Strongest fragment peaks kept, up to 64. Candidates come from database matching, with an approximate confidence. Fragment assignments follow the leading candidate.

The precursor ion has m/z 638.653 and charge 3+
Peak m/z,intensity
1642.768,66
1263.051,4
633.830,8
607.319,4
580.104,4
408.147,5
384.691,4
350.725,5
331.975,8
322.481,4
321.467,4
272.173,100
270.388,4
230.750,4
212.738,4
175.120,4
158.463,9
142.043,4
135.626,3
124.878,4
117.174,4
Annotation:
175.120 → y1
272.173 → y2
1642.768 → b18
Assignment: AAGGNTTSGSKGQNAPKDPR
Estimated confidence: 60%

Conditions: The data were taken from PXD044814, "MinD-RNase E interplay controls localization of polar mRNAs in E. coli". Species sampled: Escherichia coli. Digested with trypsin. Tandem mass spectra were obtained on Q Exactive Plus. Fragments with a clear isotope pattern were recalculated as singly charged ions.